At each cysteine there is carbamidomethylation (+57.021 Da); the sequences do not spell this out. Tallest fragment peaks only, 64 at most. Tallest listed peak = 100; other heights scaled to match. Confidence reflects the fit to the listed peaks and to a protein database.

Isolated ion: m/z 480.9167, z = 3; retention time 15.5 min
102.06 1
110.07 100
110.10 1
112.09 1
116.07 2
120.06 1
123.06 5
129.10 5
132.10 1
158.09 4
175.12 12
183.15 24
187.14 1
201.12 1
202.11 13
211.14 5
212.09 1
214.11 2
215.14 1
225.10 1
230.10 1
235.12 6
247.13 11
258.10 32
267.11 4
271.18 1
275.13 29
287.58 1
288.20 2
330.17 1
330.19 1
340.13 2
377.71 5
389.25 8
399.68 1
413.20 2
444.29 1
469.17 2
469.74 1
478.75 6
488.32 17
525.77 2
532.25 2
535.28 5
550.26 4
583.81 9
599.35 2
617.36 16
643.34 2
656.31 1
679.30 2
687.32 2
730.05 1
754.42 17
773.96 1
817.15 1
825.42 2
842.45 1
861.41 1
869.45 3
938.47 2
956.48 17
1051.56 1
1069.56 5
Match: HHPISDHEVTLR
Certainty: firm
Chemical formula: C62H97N21O19; Calculated mass: 1439.7270 Da; Mass error: +0.9 ppm; Matched intensity: 80%; Neutral mass: 1439.728 Da; Residues the ladder does not order: none
Marked peaks:
m/z 175.12: y1
m/z 288.20: y2
m/z 389.25: y3
m/z 488.32: y4
m/z 617.36: y5
m/z 754.42: y6
m/z 377.71: y6++
m/z 869.45: y7
m/z 956.48: y8
m/z 478.75: y8++
m/z 1069.56: y9
m/z 535.28: y9++
m/z 583.81: y10++
m/z 275.13: b2
m/z 687.32: b6
m/z 158.09: y1-NH3
m/z 271.18: y2-NH3
m/z 599.35: y5-H2O
m/z 938.47: y8-H2O
m/z 469.74: y8-H2O++
m/z 1051.56: y9-H2O
m/z 643.34: y11-H2O++
m/z 247.13: a2
m/z 183.15: int(PI-CO)
m/z 187.14: int(TL-CO)
m/z 201.12: int(IS)
m/z 211.14: int(PI)
m/z 215.14: int(TL)
m/z 235.12: int(HP)
m/z 267.11: int(HE)
m/z 330.17: int(EVT)
m/z 340.13: int(SDH)
m/z 413.20: int(PISD)
m/z 469.17: int(SDHE)
m/z 550.26: int(PISDH)
m/z 679.30: int(PISDHE)
m/z 102.06: Imm-E
m/z 110.07: Imm-H
m/z 112.09: Imm-R-NH3

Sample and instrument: The specimen is from Homo sapiens. Experimental condition: strain: EBV-transformed B-lymphoblastoid cell line; material: cells; medium: RPMI with 10% fetal calf serum; extract: HLA-DQ bound peptides, anti-DQ affinity purification and acid elution; method: nano-LC C18, Q Exactive data-dependent acquisition, positive mode. Tandem mass spectra were obtained by HCD.